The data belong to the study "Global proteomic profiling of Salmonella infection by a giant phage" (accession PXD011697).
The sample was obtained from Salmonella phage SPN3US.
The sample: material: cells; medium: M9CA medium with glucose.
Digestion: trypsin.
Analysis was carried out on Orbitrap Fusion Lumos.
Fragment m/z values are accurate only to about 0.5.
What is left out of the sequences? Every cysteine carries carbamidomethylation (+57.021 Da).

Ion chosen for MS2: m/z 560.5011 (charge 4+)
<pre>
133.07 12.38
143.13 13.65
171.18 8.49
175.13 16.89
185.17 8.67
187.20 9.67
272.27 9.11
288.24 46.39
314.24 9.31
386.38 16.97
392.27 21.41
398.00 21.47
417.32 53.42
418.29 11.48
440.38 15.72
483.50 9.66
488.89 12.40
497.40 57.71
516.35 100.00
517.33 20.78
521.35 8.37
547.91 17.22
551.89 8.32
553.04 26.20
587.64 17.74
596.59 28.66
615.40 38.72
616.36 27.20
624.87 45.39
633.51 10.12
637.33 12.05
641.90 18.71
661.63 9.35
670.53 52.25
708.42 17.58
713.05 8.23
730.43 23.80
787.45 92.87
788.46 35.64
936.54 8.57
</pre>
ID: M(+15.99)HVHDENNECGIGDVVEIR
Certainty: firm
Modified residues: oxidation on M1
Calculated monoisotopic mass: 2237.9794 Da
Cleavages seen: 13 of 18
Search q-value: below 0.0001
Measured neutral mass: 2237.975 Da
Residues the ladder does not order: M1-H2, V3-H4, D5-N7, E9-C10
Peak identities: b2²⁺ (143.13); y1 (175.13); y2 (288.24); y3 (417.32); y3 13C (418.29); b7²⁺ (440.38); b8²⁺ (497.40); y4 (516.35); y4 13C (517.33); b4 (521.35); y5 (615.40); b10²⁺ (641.90); b11²⁺ (670.53); y6 (730.43); y7 (787.45); y7 13C (788.46)